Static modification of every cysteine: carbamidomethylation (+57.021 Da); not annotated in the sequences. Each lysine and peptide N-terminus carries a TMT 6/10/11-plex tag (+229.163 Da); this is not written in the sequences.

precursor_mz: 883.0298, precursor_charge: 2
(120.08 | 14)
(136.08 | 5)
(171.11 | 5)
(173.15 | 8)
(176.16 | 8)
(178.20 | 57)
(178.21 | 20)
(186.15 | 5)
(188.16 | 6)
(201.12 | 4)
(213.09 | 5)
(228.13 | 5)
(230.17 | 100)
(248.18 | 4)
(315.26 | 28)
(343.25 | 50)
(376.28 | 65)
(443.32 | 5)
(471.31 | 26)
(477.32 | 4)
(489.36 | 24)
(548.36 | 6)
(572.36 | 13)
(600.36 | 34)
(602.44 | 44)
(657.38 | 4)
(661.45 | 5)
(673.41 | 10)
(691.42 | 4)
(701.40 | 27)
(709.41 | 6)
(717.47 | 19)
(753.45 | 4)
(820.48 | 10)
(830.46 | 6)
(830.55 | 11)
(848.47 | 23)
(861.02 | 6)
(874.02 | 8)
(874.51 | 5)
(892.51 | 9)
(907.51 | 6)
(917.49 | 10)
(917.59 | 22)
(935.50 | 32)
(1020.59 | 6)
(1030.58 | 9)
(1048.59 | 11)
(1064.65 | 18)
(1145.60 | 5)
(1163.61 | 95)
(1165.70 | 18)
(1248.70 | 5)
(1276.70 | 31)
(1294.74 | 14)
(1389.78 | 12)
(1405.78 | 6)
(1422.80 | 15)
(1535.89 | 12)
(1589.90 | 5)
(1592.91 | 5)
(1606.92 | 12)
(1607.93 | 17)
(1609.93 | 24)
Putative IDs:
- LQETFSLDLLK: firm
Modifications: only the fixed ones | Calculated mass: 1764.0439 Da | Precursor mass error: +0.7 ppm | Bonds covered: 10 of 10 | Taxon: Mus musculus | Observed mass: 1764.045 Da | Order not shown by the fragments: none
Peak labels:
(120.08 | 14) [immonium F]
(136.08 | 5) [none]
(171.11 | 5) [none]
(173.15 | 8) [none]
(176.16 | 8) [none]
(178.20 | 57) [none]
(178.21 | 20) [none]
(186.15 | 5) [none]
(188.16 | 6) [none]
(201.12 | 4) [internal SL]
(213.09 | 5) [none]
(228.13 | 5) [none]
(230.17 | 100) [cleaved tag]
(248.18 | 4) [none]
(315.26 | 28) [a_1]
(343.25 | 50) [b_1]
(376.28 | 65) [y_1]
(443.32 | 5) [a_2]
(471.31 | 26) [b_2]
(477.32 | 4) [none]
(489.36 | 24) [y_2]
(548.36 | 6) [none]
(572.36 | 13) [a_3]
(600.36 | 34) [b_3]
(602.44 | 44) [y_3]
(657.38 | 4) [none]
(661.45 | 5) [none]
(673.41 | 10) [a_4]
(691.42 | 4) [none]
(701.40 | 27) [b_4]
(709.41 | 6) [none]
(717.47 | 19) [y_4]
(753.45 | 4) [none]
(820.48 | 10) [a_5]
(830.46 | 6) [b_5-H2O]
(830.55 | 11) [y_5]
(848.47 | 23) [b_5]
(861.02 | 6) [none]
(874.02 | 8) [p-H2O++]
(874.51 | 5) [p-NH3++]
(892.51 | 9) [none]
(907.51 | 6) [a_6]
(917.49 | 10) [b_6-H2O]
(917.59 | 22) [y_6]
(935.50 | 32) [b_6]
(1020.59 | 6) [a_7]
(1030.58 | 9) [b_7-H2O]
(1048.59 | 11) [b_7]
(1064.65 | 18) [y_7]
(1145.60 | 5) [b_8-H2O]
(1163.61 | 95) [b_8]
(1165.70 | 18) [y_8]
(1248.70 | 5) [a_9]
(1276.70 | 31) [b_9]
(1294.74 | 14) [y_9]
(1389.78 | 12) [b_10]
(1405.78 | 6) [y_10-NH3]
(1422.80 | 15) [y_10]
(1535.89 | 12) [none]
(1589.90 | 5) [none]
(1592.91 | 5) [none]
(1606.92 | 12) [none]
(1607.93 | 17) [none]
(1609.93 | 24) [none]

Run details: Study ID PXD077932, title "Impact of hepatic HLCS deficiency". The sample analysed here came from Mus musculus. The sample: run type: fraction series; material: liver; genotype: Hlcs floxed; time: 24 h fasted; tmt mix: eGFP-injected control and iCre-injected Hlcs liver knockout; fraction: 11. Proteolysis: trypsin. How were the spectra acquired? On Orbitrap Fusion Lumos, using HCD.